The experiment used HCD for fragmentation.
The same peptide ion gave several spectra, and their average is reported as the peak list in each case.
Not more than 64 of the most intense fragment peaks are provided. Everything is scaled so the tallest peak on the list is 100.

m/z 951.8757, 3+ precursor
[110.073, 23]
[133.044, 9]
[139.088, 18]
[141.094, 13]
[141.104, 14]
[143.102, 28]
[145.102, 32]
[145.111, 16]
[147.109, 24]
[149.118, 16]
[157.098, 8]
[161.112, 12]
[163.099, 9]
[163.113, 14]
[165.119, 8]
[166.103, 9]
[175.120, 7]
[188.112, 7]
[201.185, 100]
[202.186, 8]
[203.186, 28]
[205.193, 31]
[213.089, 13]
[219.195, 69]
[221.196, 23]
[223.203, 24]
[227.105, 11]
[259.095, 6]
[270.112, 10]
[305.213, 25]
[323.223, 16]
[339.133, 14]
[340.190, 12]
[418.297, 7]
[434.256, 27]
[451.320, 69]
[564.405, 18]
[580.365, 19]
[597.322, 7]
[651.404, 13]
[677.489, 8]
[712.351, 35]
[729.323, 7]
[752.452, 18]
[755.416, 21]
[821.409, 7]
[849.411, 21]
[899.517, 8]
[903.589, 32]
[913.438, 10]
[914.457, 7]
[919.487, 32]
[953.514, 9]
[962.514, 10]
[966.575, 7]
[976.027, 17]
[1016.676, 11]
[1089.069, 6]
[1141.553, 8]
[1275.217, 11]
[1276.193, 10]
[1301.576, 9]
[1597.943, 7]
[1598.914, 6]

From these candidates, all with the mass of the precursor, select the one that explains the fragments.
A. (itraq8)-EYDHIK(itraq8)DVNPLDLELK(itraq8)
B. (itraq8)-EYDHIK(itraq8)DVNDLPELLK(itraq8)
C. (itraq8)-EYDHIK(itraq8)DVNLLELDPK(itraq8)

B, (itraq8)-EYDHIK(itraq8)DVNDLPELLK(itraq8). Series b and y, matched ions: 8 for A, 13 for B and 7 for C.

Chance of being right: 99%
Explained peaks: y1 at 451.320, y2 at 564.405, y3 at 677.489, y5 at 903.589, y6 at 1016.676, b1 at 434.256, b2 at 597.322, b3 at 712.351, b4 at 849.411, b7 2+ at 755.416, b10 2+ at 919.487, b11 2+ at 976.027, b13 2+ at 1089.069, a4 at 821.409, internal LPE at 340.190, imm H at 110.073, cleaved tag at 305.213